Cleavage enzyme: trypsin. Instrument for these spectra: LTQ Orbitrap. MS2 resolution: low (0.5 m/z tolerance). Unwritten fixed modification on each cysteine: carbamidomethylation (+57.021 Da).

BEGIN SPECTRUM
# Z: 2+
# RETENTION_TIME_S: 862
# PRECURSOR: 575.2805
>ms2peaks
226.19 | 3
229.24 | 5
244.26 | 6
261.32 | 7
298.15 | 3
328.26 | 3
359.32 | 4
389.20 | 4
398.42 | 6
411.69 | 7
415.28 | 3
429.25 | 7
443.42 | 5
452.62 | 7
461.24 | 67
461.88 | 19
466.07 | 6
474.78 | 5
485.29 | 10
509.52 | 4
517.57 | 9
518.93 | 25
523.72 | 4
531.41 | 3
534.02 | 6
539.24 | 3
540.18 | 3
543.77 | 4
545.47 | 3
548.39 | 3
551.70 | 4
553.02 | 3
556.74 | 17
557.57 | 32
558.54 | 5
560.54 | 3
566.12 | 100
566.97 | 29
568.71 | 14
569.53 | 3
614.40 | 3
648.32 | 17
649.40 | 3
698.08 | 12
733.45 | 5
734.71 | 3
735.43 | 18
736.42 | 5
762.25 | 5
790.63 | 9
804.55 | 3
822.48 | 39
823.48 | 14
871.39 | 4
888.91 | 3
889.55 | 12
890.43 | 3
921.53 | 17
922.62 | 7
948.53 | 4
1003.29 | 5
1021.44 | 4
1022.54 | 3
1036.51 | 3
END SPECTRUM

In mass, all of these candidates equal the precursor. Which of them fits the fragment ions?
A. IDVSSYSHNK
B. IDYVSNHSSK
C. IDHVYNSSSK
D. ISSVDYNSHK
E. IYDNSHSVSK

Candidate A: IDVSSYSHNK. Count of matched b and y ions: 16 for A, 7 for B, 8 for C, 6 for D and 4 for E.

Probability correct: 99%
Ions assigned:
566.12  parent-H2O(2+)
461.24  y8(2+)
822.48  y7
518.93  y9(2+)
735.43  y6
648.32  y5
921.53  y8
823.48  y7 13C
889.55  b8
485.29  y4
261.32  y2
922.62  y8 13C
244.26  y2-NH3
398.42  y3
229.24  b2
736.42  y6 13C
871.39  b8-H2O
1036.51  y9
415.28  b4
649.40  y5 13C
328.26  b3
890.43  b8 13C